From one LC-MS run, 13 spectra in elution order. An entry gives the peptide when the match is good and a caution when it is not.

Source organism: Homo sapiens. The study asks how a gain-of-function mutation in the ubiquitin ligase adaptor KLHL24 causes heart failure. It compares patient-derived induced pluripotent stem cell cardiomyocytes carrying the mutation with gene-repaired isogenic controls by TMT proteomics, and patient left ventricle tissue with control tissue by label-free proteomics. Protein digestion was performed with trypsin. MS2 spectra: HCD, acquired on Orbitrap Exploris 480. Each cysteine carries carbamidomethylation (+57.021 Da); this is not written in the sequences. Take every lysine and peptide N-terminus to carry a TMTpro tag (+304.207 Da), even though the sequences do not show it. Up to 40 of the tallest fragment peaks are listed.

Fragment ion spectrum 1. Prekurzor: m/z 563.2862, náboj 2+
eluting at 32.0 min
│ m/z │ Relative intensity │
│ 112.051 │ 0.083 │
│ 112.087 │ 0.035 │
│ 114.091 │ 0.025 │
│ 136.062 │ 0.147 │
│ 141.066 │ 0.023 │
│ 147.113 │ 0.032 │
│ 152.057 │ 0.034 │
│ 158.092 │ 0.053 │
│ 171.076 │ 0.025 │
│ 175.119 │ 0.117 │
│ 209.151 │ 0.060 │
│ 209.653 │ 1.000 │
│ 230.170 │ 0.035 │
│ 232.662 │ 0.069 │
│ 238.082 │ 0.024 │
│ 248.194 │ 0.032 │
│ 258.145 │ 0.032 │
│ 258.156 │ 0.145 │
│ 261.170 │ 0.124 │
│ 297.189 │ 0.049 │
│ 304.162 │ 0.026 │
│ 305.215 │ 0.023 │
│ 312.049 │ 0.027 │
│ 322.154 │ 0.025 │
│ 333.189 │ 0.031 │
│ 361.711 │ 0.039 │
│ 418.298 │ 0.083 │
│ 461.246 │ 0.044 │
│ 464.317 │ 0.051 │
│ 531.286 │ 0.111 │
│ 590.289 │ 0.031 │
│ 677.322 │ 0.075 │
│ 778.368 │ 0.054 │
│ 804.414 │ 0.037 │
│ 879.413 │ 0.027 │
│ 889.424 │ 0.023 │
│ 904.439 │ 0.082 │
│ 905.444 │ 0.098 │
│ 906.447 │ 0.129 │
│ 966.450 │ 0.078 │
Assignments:
175.119  y1
322.154  y2
804.414  b6
158.092  y1-NH3
258.156  y2-CH4SO
531.286  p-CH4SO 2+
112.087  imm. R-NH3
305.215  intact tag
Sequences that fit:
* AAGQGDM(ox)R: strong
Calculated monoisotopic mass: 1124.5569 Da | Observed mass: 1124.558 Da

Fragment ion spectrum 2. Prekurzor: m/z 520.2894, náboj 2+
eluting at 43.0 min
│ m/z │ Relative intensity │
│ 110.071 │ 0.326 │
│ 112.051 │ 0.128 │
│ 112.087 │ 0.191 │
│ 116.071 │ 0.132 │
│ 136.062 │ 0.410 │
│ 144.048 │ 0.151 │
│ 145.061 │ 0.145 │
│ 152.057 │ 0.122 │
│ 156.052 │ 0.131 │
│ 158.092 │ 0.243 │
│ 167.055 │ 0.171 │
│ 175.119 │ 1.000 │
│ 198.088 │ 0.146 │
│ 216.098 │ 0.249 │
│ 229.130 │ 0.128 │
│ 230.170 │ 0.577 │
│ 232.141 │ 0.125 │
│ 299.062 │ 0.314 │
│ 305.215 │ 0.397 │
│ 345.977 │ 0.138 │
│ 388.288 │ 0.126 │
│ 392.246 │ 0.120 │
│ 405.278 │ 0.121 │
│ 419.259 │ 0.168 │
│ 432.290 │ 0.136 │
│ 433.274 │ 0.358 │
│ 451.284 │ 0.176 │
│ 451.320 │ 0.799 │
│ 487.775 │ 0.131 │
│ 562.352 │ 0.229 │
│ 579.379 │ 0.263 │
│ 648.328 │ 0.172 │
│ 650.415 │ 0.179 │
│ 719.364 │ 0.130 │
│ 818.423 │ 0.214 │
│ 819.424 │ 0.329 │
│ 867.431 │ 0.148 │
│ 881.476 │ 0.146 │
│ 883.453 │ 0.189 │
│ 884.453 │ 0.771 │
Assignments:
175.119  y1
648.328  y6
392.246  b1
158.092  y1-NH3
451.284  a2
112.087  imm. R-NH3
305.215  intact tag
Sequences that fit:
* SSGLSER: very weak
* SSGISER: very weak
* SSSDIAR: very weak
Observed mass: 1038.564 Da

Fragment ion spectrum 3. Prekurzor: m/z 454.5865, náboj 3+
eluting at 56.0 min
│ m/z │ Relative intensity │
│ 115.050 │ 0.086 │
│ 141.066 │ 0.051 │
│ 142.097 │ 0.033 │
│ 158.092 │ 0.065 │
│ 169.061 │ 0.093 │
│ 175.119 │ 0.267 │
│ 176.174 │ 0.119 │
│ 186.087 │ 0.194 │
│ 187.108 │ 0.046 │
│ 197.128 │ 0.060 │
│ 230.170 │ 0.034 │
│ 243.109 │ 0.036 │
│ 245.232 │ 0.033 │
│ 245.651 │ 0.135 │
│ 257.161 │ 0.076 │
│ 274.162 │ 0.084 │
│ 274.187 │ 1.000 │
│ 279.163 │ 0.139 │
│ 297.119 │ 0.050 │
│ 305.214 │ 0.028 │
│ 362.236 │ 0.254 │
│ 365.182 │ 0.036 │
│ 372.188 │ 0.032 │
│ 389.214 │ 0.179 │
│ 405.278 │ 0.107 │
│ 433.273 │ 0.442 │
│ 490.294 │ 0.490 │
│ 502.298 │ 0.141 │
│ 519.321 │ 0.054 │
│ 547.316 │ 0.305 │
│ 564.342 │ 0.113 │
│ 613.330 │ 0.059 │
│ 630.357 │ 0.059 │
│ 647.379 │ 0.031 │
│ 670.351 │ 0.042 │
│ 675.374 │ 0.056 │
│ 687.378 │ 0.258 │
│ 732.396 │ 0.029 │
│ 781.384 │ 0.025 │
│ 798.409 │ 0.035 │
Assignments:
175.119  y1
274.187  y2
389.214  y3
502.298  y4
630.357  y5
687.378  y6
362.236  b1
433.273  b2
490.294  b3
547.316  b4
675.374  b5
732.396  b6
158.092  y1-NH3
257.161  y2-NH3
372.188  y3-NH3
613.330  y5-NH3
670.351  y6-NH3
798.409  y7-NH3
405.278  a2
519.321  a4
647.379  a5
115.050  internal GG
186.087  internal GQ
243.109  internal GGQ
305.214  intact tag
Sequences that fit:
* GAGGQGQLDVR: very strong
Calculated monoisotopic mass: 1360.7384 Da | Observed mass: 1360.738 Da

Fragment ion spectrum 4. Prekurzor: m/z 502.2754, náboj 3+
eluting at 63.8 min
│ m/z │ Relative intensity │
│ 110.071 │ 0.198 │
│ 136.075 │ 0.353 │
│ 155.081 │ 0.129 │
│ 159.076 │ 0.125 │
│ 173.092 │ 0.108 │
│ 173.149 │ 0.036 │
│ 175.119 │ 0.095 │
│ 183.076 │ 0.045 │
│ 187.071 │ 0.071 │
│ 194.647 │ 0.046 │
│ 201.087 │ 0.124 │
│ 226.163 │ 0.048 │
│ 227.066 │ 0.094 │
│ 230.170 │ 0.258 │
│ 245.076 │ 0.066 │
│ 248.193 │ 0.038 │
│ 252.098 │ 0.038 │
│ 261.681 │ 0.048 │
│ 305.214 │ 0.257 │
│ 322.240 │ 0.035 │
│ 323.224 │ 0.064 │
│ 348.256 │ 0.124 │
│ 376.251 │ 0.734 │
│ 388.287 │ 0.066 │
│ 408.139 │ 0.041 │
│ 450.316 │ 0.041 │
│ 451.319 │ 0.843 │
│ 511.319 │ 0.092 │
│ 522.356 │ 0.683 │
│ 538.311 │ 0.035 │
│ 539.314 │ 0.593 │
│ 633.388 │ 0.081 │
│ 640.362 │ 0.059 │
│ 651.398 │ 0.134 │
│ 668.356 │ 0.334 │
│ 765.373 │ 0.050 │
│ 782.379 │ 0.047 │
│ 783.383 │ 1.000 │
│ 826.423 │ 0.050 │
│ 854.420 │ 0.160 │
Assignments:
451.319  y1
226.163  y1 2+
522.356  y2
261.681  y2 2+
651.398  y3
376.251  b1
539.314  b2
668.356  b3
783.383  b4
854.420  b5
633.388  y3-H2O
765.373  b4-H2O
348.256  a1
511.319  a2
640.362  a3
826.423  a5
159.076  internal DA-CO
173.092  internal AE-CO
183.076  internal AE-H2O
187.071  internal DA
201.087  internal AE
227.066  internal ED-H2O
245.076  internal ED
408.139  internal YED
136.075  imm. Y
305.214  intact tag
Sequences that fit:
* AYEDAEAK: very strong
Calculated monoisotopic mass: 1503.8066 Da | Observed mass: 1503.804 Da

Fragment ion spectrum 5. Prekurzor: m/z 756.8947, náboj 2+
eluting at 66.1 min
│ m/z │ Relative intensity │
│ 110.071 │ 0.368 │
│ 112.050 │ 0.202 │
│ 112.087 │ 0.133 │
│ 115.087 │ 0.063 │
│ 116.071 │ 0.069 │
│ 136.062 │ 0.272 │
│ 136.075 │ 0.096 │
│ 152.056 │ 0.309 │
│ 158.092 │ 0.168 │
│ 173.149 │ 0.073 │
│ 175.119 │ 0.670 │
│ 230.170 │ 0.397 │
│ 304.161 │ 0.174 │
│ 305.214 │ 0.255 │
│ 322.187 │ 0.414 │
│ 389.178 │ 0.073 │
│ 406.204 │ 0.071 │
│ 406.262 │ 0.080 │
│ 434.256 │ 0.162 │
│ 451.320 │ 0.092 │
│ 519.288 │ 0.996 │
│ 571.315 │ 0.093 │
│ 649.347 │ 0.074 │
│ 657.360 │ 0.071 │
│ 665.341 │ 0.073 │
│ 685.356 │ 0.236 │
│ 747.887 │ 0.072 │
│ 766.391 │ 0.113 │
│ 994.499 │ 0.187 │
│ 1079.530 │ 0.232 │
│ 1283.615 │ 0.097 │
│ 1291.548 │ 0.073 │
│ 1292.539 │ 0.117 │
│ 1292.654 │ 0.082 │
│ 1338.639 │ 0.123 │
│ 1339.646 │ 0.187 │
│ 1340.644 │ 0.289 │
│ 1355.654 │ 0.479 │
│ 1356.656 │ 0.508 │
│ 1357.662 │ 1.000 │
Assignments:
175.119  y1
406.204  y4
519.288  y5
1079.530  y11
434.256  b1
665.341  b4
766.391  b5
994.499  b7
158.092  y1-NH3
389.178  y4-NH3
406.262  a1
747.887  p-H2O 2+
112.087  imm. R-NH3
305.214  intact tag
Sequences that fit:
* ESGSTLDLSGSR: very strong
Calculated monoisotopic mass: 1511.7752 Da | Observed mass: 1511.775 Da

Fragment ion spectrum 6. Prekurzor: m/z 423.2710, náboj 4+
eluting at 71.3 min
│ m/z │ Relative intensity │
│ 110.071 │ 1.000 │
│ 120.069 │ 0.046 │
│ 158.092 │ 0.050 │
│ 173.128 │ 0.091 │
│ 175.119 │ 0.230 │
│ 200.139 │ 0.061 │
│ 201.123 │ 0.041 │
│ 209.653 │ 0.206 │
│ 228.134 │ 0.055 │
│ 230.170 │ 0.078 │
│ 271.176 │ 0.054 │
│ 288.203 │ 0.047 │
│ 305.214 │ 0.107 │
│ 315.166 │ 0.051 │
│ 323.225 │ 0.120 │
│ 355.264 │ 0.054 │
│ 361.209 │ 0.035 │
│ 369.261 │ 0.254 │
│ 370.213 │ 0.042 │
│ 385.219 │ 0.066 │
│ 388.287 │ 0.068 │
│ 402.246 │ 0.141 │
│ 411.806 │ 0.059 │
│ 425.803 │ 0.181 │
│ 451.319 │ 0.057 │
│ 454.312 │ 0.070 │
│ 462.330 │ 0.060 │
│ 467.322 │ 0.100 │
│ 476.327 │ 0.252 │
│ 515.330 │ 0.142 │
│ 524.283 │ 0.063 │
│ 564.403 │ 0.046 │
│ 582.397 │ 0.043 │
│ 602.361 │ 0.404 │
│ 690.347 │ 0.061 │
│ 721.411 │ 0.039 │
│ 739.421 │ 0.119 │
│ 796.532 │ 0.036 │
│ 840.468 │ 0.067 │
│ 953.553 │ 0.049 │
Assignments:
175.119  y1
288.203  y2
402.246  y3
515.330  y4
602.361  y5
739.421  y6
370.213  y6 2+
840.468  y7
953.553  y8
369.261  b1 2+
425.803  b2 2+
476.327  b3 2+
158.092  y1-NH3
271.176  y2-NH3
385.219  y3-NH3
721.411  y6-H2O
361.209  y6-H2O 2+
467.322  b3-H2O 2+
173.128  internal SL-CO
200.139  internal LN-CO
201.123  internal SL
228.134  internal LN
315.166  internal SLN
110.071  imm. H
305.214  intact tag
Sequences that fit:
* KLTHSLNIR: very strong
Calculated monoisotopic mass: 1689.0547 Da | Observed mass: 1689.055 Da

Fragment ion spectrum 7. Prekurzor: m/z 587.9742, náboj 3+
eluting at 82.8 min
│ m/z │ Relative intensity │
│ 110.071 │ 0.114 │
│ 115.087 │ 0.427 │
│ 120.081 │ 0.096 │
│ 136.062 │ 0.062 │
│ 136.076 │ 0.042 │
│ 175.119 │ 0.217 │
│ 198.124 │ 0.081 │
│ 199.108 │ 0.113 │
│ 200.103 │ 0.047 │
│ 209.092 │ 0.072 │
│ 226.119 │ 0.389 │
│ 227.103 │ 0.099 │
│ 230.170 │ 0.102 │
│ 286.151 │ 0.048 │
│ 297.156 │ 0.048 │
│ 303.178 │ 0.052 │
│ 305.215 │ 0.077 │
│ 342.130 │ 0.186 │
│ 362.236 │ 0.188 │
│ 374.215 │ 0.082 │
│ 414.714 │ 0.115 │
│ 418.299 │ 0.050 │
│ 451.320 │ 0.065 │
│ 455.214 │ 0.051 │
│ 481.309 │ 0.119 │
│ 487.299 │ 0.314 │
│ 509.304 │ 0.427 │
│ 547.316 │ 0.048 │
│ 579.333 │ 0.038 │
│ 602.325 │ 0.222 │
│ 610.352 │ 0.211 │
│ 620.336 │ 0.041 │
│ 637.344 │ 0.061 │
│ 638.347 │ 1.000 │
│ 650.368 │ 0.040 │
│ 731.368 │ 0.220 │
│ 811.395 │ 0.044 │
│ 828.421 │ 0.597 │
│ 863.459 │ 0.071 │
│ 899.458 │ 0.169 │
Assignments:
175.119  y1
303.178  y2
374.215  y3
487.299  y4
602.325  y5
731.368  y6
828.421  y7
414.714  y7 2+
899.458  y8
362.236  b1
509.304  b2
638.347  b3
863.459  b5
286.151  y2-NH3
811.395  y7-NH3
620.336  b3-H2O
481.309  a2
610.352  a3
198.124  internal PQ-CO
199.108  internal EP-CO
200.103  internal QA
209.092  internal EP-H2O
226.119  internal PQ
227.103  internal EP
297.156  internal PQA
342.130  internal PED
455.214  internal PEDL
120.081  imm. F
305.215  intact tag
Sequences that fit:
* GFEPQAPEDLAQR: very strong
Calculated monoisotopic mass: 1760.9018 Da | Observed mass: 1760.901 Da

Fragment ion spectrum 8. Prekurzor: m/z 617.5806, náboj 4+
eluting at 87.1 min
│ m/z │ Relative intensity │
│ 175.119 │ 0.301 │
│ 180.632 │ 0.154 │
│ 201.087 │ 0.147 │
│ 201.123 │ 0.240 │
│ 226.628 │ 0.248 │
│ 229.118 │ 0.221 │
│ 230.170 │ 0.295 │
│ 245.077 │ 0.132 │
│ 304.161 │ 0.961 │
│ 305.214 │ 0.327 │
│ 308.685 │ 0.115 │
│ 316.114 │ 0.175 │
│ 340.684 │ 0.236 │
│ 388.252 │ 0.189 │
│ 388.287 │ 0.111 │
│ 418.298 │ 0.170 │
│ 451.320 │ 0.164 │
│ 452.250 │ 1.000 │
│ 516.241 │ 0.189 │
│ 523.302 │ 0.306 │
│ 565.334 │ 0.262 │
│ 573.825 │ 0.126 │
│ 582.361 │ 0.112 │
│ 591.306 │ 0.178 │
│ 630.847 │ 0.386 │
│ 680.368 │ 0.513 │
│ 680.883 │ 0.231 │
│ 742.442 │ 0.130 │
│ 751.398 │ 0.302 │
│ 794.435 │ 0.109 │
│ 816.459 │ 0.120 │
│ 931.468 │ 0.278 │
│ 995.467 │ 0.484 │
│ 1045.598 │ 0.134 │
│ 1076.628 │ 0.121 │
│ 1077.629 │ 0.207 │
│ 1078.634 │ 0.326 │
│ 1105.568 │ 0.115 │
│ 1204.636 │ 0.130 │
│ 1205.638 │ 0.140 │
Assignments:
175.119  y1
304.161  y2
516.241  y4
1045.598  y6
523.302  y6 2+
573.825  y7 2+
630.847  y8 2+
794.435  y11 2+
452.250  b1
565.334  b2
751.398  b4
995.467  b6
931.468  b6-CH4SO
201.087  internal AE
201.123  internal LD-CO
229.118  internal LD
245.077  internal ED
316.114  internal DAE
742.442  internal PKPD
305.214  intact tag
Sequences that fit:
* M(ox)LDAEDIVNTPKPDER: very strong
Calculated monoisotopic mass: 2466.2921 Da | Observed mass: 2466.293 Da

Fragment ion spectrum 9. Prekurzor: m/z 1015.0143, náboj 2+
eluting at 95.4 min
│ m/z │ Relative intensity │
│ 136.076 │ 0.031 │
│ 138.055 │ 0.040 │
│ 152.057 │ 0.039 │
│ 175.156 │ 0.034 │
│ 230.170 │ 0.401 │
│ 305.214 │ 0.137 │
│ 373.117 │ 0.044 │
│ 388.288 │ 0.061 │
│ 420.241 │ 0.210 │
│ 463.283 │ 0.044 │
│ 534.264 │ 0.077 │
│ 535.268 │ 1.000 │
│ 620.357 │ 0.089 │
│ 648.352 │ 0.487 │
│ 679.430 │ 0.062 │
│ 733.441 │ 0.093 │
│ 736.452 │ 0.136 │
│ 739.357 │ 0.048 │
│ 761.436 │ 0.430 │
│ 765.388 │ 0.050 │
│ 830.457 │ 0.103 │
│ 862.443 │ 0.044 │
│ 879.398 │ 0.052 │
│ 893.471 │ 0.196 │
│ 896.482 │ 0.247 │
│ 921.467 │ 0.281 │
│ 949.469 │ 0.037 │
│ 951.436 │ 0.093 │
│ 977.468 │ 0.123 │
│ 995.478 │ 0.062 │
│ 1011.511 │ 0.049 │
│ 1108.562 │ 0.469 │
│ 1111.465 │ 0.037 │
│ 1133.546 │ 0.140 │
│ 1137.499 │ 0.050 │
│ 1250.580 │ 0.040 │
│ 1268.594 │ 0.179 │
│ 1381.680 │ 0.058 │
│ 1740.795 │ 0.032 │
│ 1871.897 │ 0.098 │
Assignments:
679.430  y3
736.452  y4
896.482  y5
1011.511  y6
1108.562  y7
1268.594  y8
1381.680  y9
420.241  b1
535.268  b2
648.352  b3
761.436  b4
921.467  b5
1133.546  b7
949.469  b11 2+
1250.580  y8-H2O
620.357  a3
733.441  a4
893.471  a5
373.117  internal CPD
765.388  internal DCGK
862.443  internal PDCGK
977.468  internal PDCGKD
305.214  intact tag
Sequences that fit:
* DDILCPDCGKDI: very strong
Calculated monoisotopic mass: 2028.0153 Da | Observed mass: 2028.014 Da

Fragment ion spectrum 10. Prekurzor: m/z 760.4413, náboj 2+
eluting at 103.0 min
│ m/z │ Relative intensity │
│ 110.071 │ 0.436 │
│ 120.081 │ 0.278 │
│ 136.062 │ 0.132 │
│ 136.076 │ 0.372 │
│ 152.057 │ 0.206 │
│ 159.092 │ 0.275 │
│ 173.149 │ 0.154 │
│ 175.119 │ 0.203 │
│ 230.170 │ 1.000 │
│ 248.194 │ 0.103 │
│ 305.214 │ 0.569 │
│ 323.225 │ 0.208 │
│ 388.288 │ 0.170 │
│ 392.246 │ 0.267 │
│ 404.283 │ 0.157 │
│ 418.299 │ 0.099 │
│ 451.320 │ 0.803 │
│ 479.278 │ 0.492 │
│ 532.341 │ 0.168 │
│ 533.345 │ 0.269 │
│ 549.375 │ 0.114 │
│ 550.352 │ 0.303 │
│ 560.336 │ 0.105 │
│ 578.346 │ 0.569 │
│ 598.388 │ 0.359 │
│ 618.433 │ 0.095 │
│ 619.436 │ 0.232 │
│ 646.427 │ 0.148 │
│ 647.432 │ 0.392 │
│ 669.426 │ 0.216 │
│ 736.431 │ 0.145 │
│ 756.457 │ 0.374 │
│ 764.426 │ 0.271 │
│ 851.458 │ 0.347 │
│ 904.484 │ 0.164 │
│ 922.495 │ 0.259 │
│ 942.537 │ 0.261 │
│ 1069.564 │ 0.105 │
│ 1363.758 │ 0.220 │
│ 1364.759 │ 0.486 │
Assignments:
451.320  y1
598.388  y2
669.426  y3
756.457  y4
942.537  y5
392.246  b1
479.278  b2
578.346  b3
764.426  b4
851.458  b5
922.495  b6
1069.564  b7
560.336  b3-H2O
904.484  b6-H2O
550.352  a3
736.431  a4
120.081  imm. F
159.092  imm. W
305.214  intact tag
Sequences that fit:
* SSVWSAFK: very strong
Calculated monoisotopic mass: 1518.8692 Da | Observed mass: 1518.868 Da

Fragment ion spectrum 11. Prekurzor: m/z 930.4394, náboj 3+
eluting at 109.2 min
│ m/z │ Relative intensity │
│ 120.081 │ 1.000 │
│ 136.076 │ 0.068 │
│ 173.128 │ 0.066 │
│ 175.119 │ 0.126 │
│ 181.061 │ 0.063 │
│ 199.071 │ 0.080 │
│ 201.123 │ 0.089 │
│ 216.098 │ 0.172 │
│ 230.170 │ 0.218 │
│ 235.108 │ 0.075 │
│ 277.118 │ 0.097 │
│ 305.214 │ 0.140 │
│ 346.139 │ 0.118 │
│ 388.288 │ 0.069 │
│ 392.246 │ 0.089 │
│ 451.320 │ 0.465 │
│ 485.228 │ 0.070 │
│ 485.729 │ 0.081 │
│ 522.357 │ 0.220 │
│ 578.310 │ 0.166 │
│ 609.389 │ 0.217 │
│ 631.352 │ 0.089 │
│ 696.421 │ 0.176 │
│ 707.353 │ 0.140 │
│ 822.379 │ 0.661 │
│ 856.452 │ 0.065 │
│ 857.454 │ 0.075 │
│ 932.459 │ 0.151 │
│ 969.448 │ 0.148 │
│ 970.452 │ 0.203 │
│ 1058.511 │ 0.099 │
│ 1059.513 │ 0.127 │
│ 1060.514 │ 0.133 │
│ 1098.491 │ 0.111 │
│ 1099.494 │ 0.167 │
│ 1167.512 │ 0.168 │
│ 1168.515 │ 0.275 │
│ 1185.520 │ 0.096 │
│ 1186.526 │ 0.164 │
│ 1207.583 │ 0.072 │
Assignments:
451.320  y1
522.357  y2
609.389  y3
696.421  y4
856.452  y5
1058.511  y7
392.246  b1
578.310  b3
707.353  b4
822.379  b5
969.448  b6
1098.491  b7
1185.520  b8
1167.512  b8-H2O
173.128  internal SL-CO
201.123  internal SL
216.098  internal SQ
235.108  internal FS
277.118  internal FE
120.081  imm. F
305.214  intact tag
1059.513  y7 iso1
1060.514  y7 iso2
Sequences that fit:
* SGEEDFESLASQFSDCSSAK: very strong
Calculated monoisotopic mass: 2788.2995 Da | Observed mass: 2788.296 Da

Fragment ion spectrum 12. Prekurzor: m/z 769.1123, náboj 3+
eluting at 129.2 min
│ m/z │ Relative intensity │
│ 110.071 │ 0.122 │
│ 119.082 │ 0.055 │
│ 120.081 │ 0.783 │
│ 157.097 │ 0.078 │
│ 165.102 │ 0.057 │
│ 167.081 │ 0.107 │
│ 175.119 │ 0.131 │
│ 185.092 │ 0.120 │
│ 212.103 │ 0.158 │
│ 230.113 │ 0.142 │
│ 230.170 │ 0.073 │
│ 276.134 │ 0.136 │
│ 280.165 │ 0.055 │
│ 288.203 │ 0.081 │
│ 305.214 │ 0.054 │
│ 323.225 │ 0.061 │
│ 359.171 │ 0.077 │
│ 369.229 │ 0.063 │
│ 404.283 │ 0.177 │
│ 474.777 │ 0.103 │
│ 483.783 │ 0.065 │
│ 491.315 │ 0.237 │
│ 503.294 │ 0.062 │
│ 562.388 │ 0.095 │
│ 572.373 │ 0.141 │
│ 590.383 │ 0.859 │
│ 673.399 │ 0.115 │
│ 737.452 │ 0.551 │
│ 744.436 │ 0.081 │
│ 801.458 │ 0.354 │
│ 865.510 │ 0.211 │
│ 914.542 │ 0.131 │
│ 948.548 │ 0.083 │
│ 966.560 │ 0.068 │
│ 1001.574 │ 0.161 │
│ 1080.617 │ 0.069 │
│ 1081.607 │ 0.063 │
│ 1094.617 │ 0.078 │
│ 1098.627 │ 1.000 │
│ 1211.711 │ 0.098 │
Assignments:
175.119  y1
503.294  y4
673.399  y6
744.436  y7
801.458  y8
914.542  y9
1001.574  y10
1098.627  y11
1211.711  y12
404.283  b1
491.315  b2
590.383  b3
737.452  b4
865.510  b5
966.560  b6
1094.617  b7
1080.617  y11-H2O
1081.607  y11-NH3
572.373  b3-H2O
948.548  b6-H2O
562.388  a3
157.097  internal PS-CO
167.081  internal PS-H2O
185.092  internal PS
212.103  internal QT-H2O
230.113  internal QT
276.134  internal FQ
120.081  imm. F
305.214  intact tag
Sequences that fit:
* VSVFQTQLPSLGAGLLQSR: very strong
Calculated monoisotopic mass: 2304.3126 Da | Observed mass: 2304.315 Da

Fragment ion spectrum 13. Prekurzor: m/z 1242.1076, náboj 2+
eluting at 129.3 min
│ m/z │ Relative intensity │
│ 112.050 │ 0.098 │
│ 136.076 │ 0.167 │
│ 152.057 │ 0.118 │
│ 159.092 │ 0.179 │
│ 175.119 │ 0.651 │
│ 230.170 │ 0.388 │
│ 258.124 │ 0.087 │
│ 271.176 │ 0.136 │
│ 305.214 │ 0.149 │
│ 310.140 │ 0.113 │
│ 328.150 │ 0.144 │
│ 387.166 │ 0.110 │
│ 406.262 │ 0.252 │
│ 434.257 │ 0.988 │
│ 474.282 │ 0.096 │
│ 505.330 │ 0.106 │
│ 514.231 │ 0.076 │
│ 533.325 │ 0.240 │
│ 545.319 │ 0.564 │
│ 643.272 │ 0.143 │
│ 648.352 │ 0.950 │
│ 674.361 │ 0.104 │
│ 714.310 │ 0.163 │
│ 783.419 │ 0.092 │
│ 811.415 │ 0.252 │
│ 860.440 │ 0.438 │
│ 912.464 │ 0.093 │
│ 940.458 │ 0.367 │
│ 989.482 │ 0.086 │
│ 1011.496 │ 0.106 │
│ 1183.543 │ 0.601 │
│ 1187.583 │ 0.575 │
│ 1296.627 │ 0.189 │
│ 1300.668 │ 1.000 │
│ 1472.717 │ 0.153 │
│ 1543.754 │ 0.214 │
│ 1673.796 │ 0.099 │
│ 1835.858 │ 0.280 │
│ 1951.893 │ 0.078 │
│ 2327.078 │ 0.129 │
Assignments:
175.119  y1
474.282  y3
545.319  y4
674.361  y5
860.440  y6
989.482  y7
1187.583  y9
1300.668  y10
1472.717  y12
1543.754  y13
1835.858  y15
434.257  b1
533.325  b2
648.352  b3
811.415  b4
940.458  b5
1011.496  b6
1183.543  b8
1296.627  b9
271.176  y2-NH3
406.262  a1
505.330  a2
783.419  a4
912.464  a5
258.124  internal AW
310.140  internal PTE-H2O
328.150  internal PTE
387.166  internal WEA
514.231  internal PTEW
643.272  internal PTEWE
714.310  internal PTEWEA
136.076  imm. Y
159.092  imm. W
305.214  intact tag
Sequences that fit:
* EVDYEAGDIPTEWEAWIR: very strong
Calculated monoisotopic mass: 2482.1977 Da | Observed mass: 2482.201 Da